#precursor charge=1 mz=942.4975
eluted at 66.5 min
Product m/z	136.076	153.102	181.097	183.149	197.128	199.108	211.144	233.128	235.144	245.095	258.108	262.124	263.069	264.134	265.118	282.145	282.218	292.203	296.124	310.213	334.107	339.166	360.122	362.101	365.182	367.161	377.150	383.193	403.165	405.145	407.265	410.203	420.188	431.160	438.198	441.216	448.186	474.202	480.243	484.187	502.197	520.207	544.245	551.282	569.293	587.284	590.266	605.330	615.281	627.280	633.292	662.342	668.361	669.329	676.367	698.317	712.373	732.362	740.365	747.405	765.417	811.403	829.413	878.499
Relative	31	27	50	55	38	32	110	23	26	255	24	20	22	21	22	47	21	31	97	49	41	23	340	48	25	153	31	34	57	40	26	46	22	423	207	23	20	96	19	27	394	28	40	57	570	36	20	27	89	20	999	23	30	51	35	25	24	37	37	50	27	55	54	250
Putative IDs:
1) LPVPM[+15.9949]DAAL, probability 99%
Chemical formula: C42H71N9O13S; Monoisotopic mass: 941.4892 Da; Error: +1.1 ppm; Share of listed intensity explained: 69%; Backbone bonds with an ion: 7 of 8; From protein: Ubiquitin carboxyl-terminal hydrolase 5 (USP5, P45974); Precursor neutral mass: 941.490 Da; Residues the ladder does not order: M5-D6
Peaks accounted for:
633.292: y6
732.362: y7 +V
829.413: y8 +P
211.144: b2 +LP
310.213: b3 +V
407.265: b4 +P
669.329: b6 +M[+15.9949]D
740.365: b7 +A
811.403: b8 +A
569.293: y6-64
615.281: y6-18
668.361: y7-64
765.417: y8-64
605.330: b6-64
676.367: b7-64
747.405: b8-64
183.149: a2
282.218: a3
712.373: a7
878.499: p-64
258.108: internal DAA
334.107: internal M[+15.9949]DA
360.122: internal PM[+15.9949]D
405.145: internal M[+15.9949]DAA
431.160: internal PM[+15.9949]DA
441.216: internal PVPM[+15.9949]
502.197: internal PM[+15.9949]DAA
627.280: internal PVPM[+15.9949]DA

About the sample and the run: The specimen is from Homo sapiens. Sample conditions: extract: HLA-I bound peptides (immunoprecipitation). Protease: none. The spectra come from Orbitrap Fusion Lumos, and fragmentation was by HCD.